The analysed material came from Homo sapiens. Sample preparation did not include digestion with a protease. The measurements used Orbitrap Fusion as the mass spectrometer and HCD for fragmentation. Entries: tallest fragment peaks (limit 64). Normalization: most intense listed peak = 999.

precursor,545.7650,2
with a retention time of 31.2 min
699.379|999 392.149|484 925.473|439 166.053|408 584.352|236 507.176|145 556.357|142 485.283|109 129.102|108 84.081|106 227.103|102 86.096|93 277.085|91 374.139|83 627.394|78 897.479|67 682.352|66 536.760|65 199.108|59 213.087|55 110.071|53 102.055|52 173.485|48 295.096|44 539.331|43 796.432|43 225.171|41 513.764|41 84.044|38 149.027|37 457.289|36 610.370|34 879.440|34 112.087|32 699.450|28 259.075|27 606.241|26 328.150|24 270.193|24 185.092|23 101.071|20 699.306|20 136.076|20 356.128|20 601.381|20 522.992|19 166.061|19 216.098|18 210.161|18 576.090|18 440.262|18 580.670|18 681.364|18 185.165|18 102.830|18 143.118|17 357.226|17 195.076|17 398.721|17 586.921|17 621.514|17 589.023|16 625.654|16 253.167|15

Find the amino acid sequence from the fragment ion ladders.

For the precursor at m/z 545.7650 in charge state 2+, the neutral mass is 1089.515 Da.

y fragments, read from the C-terminus, starting with one water and one proton (19.018):
y1 166.053: +147.035 = M(+15.99)
y2 295.096: +129.043 = E
y3 392.149: +97.053 = P
y4 507.176: +115.027 = D
y5 606.241: +99.065 = V
Between the last y ion and the whole peptide (MH+): 484.28 = a gap (residues unknown)

b series, reading in from the N-terminus, initial value a proton (1.007):
b2 270.193: +269.186 = maybe L/I + R; order not shown
b3 357.226: +87.033 = S
b4 485.283: +128.057 = Q
b5 584.352: +99.069 = V
b6 699.379: +115.027 = D
b7 796.432: +97.053 = P
b8 925.473: +129.041 = E
Remaining mass between the last b ion and MH+ - H2O: 147.04 = M(+15.99)

Putting the steps together: <gap 269.186>SQVDPEM(+15.99). This is not a full sequence.

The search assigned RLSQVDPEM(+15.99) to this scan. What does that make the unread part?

RL accounts for the 269.186 gap (calc. 269.185).
The whole peptide comes to 1089.512 Da, against 1089.515 measured.

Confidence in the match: high
Matched peaks:
ion	m/z
immonium E-H2O	84.044
immonium L/I	86.096
immonium Q	101.071
immonium E	102.055
immonium R-NH3	112.087
y1	166.053
int. DP-CO	185.092
int. PE-CO	199.108
int. DP	213.087
int. SQ	216.098
int. PE	227.103
b2-NH3	253.167
b2	270.193
y2-H2O	277.085
y2	295.096
y3-CH4SO	328.150
b3	357.226
y3-H2O	374.139
y3	392.149
b7^2+	398.721
a4	457.289
b4	485.283
y4	507.176
p-CH4SO^2+	513.764
p-H2O^2+	536.760
a5	556.357
b5	584.352
y5	606.241
b6-H2O	681.364
b6-NH3	682.352
b6	699.379
b7	796.432
a8	897.479
b8	925.473